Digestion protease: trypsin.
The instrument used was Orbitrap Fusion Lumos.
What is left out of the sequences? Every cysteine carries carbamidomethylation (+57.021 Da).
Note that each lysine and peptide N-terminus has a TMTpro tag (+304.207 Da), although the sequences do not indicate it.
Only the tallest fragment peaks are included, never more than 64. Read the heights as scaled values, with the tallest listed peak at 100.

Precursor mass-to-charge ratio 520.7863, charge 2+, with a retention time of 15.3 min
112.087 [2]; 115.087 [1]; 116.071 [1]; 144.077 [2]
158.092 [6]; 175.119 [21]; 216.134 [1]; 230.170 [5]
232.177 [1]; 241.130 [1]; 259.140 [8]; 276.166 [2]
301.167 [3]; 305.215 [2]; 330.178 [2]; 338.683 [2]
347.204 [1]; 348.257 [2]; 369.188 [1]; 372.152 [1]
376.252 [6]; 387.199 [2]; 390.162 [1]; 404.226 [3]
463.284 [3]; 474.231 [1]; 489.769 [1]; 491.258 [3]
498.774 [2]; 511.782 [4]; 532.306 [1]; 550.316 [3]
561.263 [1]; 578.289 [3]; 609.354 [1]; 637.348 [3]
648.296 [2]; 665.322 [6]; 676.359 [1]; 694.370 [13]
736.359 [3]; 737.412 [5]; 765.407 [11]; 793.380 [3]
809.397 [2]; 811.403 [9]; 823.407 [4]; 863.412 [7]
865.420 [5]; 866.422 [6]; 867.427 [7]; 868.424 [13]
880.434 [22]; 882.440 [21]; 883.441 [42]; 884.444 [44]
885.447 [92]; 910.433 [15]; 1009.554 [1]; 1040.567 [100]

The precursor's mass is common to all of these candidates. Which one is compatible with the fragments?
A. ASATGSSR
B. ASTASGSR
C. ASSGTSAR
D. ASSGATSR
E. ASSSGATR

E, namely ASSSGATR. Matched fragment ions of the b and y series: 5 for A, 5 for B, 7 for C, 7 for D and 13 for E.

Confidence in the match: 0.99
Assigned peaks: 175.119: y1 +R | 276.166: y2 +T | 347.204: y3 +A | 404.226: y4 +G | 491.258: y5 +S | 578.289: y6 +S | 665.322: y7 +S | 376.252: b1 +A | 463.284: b2 +S | 550.316: b3 +S | 637.348: b4 +S | 694.370: b5 +G | 765.407: b6 +A | 158.092: y1-NH3 | 259.140: y2-NH3 | 330.178: y3-NH3 | 387.199: y4-NH3 | 474.231: y5-NH3 | 561.263: y6-NH3 | 648.296: y7-NH3 | 532.306: b3-H2O | 676.359: b5-H2O | 348.257: a1 | 609.354: a4 | 737.412: a6 | 511.782: precursor-H2O(2+) | 1040.567: precursor | 112.087: Imm-R-NH3 | 305.215: whole tag